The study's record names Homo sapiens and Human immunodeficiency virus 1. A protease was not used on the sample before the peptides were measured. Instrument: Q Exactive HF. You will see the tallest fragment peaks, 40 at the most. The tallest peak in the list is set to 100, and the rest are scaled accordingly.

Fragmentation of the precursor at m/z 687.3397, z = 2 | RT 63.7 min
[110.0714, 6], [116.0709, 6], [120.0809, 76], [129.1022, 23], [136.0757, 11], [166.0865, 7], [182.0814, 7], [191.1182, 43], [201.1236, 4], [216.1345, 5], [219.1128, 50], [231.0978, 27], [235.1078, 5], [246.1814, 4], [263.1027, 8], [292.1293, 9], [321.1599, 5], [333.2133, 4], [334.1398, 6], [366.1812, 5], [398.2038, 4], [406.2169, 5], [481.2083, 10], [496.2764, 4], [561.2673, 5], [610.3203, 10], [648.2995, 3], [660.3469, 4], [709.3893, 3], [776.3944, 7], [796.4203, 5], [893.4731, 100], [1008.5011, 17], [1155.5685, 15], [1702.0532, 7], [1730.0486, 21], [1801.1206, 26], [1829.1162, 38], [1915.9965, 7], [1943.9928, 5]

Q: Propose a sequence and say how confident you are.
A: FAFDPSVNYSKV (prob. 99%)

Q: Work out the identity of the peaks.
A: 120.0809 Imm-F, 136.0757 Imm-Y, 191.1182 a2+, 216.1345 int SK, 219.1128 b2+, 235.1078 int FD-CO, 246.1814 y2+, 263.1027 int FD, 333.2133 y3+, 334.1398 int AFD, 366.1812 b3+, 398.2038 int PSVN, 481.2083 b4+, 496.2764 y4+, 561.2673 int PSVNY, 610.3203 y5+, 648.2995 int PSVNYS, 709.3893 y6+, 796.4203 y7+, 893.4731 y8+, 1008.5011 y9+, 1155.5685 y10+

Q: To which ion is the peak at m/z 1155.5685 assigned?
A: m/z 1155.5685 is assigned as y10+, that is, the last 10 residues (FDPSVNYSKV), charge 1+.

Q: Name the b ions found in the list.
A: b2, b3 and b4.

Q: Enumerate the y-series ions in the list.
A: y2, y3, y4, y5, y6, y7, y8, y9 and y10.